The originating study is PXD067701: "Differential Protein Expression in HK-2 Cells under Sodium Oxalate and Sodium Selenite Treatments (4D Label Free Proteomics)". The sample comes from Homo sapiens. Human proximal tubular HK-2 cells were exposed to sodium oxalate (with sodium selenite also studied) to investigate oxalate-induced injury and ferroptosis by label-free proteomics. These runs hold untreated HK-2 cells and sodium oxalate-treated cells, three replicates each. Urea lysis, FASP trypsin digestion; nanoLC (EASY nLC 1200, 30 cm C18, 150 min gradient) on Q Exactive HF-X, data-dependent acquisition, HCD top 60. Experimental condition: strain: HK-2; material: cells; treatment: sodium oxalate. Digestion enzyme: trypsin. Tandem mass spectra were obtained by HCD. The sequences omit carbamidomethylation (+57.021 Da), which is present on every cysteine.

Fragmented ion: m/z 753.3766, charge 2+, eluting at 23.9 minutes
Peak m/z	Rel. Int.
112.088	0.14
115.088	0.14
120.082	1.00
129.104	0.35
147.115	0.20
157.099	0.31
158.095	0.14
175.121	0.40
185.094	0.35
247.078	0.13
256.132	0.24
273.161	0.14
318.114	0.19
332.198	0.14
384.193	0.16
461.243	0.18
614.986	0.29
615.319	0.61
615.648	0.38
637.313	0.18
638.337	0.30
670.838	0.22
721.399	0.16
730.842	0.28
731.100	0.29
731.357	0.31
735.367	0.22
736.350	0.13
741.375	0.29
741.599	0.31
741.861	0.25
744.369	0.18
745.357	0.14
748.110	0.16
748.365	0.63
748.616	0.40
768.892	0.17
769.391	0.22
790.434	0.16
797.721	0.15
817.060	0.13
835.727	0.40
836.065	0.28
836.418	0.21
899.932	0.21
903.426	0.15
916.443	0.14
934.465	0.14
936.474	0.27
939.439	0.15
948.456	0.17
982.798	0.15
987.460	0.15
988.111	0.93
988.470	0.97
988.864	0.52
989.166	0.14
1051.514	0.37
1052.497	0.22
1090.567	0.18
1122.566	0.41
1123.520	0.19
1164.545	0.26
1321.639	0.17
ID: SPAQADSQFLENAK [0.98]
PTMs: none
Calculated mass: 1504.7158 Da
Precursor error: +15.2 ppm
Explained intensity: 24%
Cleavages seen: 8 of 13
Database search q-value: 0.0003
From protein: Band 4.1-like protein 2 (EPB41L2, O43491)
Protein's organism: Homo sapiens
Neutral mass: 1504.739 Da
Peptide ends: one end was not made by the enzyme
Ion assignments: y1 at 147.115, y3 at 332.198, y4 at 461.243, y6 at 721.399, y9 at 1051.514, y10 at 1122.566, y12 at 1321.639, b2 at 185.094, b3 at 256.132, b4 at 384.193, y1-H2O at 129.104, a2 at 157.099, parent-H2O²⁺ at 744.369, immonium F at 120.082